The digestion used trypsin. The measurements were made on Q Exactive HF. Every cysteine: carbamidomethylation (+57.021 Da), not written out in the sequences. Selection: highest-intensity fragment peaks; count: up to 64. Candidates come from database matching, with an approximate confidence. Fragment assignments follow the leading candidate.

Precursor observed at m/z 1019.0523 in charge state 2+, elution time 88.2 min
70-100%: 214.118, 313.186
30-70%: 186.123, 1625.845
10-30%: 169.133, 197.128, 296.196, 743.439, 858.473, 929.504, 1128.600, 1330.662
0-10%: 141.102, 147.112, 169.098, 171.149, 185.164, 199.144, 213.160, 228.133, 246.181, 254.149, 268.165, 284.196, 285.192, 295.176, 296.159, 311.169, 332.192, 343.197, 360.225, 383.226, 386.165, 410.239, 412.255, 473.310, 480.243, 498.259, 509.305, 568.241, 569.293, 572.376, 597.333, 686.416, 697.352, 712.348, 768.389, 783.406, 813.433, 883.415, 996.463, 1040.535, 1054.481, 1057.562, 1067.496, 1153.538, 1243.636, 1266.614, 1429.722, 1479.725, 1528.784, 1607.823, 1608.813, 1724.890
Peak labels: 313.186: b3; 214.118: b2; 186.123: a2; 1625.845: y16; 743.439: y7; 858.473: y8; 197.128: internal VP; 1330.662: y13; 929.504: y9; 169.133: internal VP-28; 1128.600: y11; 296.196: internal VVP; 412.255: b4; 1429.722: y14; 285.192: a3; 360.225: y3; 473.310: y4; 1608.813: y16-17; 498.259: internal PVVSD; 147.112: y1; 1243.636: y12; 1057.562: y10; 1040.535: y10-17; 295.176: b3-18; 813.433: y16(2+); 199.144: internal VV; 213.160: internal VL; 509.305: b5; 296.159: b3-17; 171.149: internal VV-28; 1607.823: y16-18; 343.197: y3-17; 569.293: internal PVVSDA; 572.376: y5; 246.181: y2; 686.416: y6; 1724.890: y17; 383.226: internal PVVS; 228.133: internal LN; 386.165: internal DAQA; 185.164: internal VL-28; 1528.784: y15
What it could be:
#1 NVVVPVVSDAQAN(deam)GNVLNVK	0.99
PTMs: deamidation on N13 | Calculated mass: 2036.0902 Da | Precursor error: -0.1 ppm | Backbone bonds with an ion: 18 of 19 | Residues the ladder does not order: N1-V2